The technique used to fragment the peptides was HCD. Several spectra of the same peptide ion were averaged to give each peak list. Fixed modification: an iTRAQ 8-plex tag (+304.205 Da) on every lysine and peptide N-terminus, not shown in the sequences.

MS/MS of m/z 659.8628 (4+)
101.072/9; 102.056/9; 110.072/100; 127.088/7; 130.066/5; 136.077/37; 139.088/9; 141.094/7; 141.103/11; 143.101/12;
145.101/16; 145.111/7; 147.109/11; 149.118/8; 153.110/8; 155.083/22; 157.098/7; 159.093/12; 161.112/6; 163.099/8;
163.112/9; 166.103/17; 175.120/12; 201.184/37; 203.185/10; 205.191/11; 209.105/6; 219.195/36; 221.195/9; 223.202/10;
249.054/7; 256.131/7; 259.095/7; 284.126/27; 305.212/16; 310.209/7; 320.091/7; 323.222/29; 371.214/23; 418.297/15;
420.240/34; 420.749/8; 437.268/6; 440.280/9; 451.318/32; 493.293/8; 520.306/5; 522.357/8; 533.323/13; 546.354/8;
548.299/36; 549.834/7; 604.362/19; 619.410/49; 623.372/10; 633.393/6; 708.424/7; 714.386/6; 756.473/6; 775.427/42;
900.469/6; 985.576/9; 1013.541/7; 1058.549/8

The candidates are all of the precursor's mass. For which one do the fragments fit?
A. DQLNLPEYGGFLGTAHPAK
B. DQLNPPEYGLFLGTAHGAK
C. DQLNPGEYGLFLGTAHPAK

Candidate C, DQLNPGEYGLFLGTAHPAK.

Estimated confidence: 0.99
Assigned peaks:
m/z 451.318: y1
m/z 522.357: y2
m/z 619.410: y3
m/z 310.209: y3^2+
m/z 756.473: y4
m/z 985.576: y7
m/z 493.293: y7^2+
m/z 549.834: y8^2+
m/z 623.372: y9^2+
m/z 708.424: y11^2+
m/z 420.240: b1
m/z 548.299: b2
m/z 775.427: b4
m/z 1058.549: b7
m/z 520.306: a2
m/z 633.393: a3
m/z 127.088: PG-28 internal
m/z 155.083: PG internal
m/z 209.105: AH internal
m/z 284.126: PGE internal
m/z 101.072: imm(Q)
m/z 102.056: imm(E)
m/z 110.072: imm(H)
m/z 136.077: imm(Y)
m/z 305.212: whole tag